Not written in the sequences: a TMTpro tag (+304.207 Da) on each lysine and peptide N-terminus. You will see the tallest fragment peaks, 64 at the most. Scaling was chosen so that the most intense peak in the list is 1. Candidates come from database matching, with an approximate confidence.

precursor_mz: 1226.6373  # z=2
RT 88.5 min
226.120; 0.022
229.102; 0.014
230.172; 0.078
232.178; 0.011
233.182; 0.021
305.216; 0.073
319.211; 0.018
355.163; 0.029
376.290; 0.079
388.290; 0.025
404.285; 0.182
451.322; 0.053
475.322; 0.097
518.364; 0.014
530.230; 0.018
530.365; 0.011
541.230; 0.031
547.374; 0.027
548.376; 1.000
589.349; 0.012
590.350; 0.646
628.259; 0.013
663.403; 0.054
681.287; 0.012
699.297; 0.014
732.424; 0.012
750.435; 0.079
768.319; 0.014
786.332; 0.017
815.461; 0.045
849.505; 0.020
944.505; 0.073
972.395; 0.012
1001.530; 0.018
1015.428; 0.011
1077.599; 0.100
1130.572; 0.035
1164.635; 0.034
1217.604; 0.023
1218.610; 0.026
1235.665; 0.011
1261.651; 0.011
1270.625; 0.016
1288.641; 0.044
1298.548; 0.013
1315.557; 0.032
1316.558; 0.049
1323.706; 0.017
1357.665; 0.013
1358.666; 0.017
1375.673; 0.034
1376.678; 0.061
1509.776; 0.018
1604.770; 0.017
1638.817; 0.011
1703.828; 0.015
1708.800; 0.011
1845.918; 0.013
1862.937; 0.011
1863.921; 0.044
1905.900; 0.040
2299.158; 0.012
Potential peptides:
- VADPQEGESASPMVSDPK | very high, 99%
Modifications: only the fixed ones
Formula: C92[13C]14H172N22[15N]4O37S
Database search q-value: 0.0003
Protein match: Tetratricopeptide repeat protein 1 (Ttc1, Q91Z38)
Residues the ladder does not order: P4-Q5, P12-M13
Peaks accounted for: 451.322 is y1 | 548.376 is y2 | 663.403 is y3 | 750.435 is y4 | 849.505 is y5 | 1077.599 is y7 | 1164.635 is y8 | 1235.665 is y9 | 1862.937 is y15 | 404.285 is b1 | 475.322 is b2 | 590.350 is b3 | 815.461 is b5 | 944.505 is b6 | 1001.530 is b7 | 1130.572 is b8 | 1217.604 is b9 | 1288.641 is b10 | 1375.673 is b11 | 530.365 is y2-H2O | 732.424 is y4-H2O | 1270.625 is b10-H2O | 1357.665 is b11-H2O | 376.290 is a1 | 226.120 is int. PQ | 229.102 is int. PM | 355.163 is int. PQE | 530.230 is int. PMVSD | 541.230 is int. PQEGE | 628.259 is int. PQEGES | 305.216 is tag ion | 1218.610 is b9 iso1 | 1358.666 is b11-H2O iso1

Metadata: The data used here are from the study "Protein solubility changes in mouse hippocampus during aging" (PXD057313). Taxonomy: Mus musculus. Conditions of this sample: run type: fraction series; material: hippocampus; fraction: 27. Proteolysis was carried out with trypsin. Fragment spectra were generated by HCD and measured on Orbitrap Exploris 480.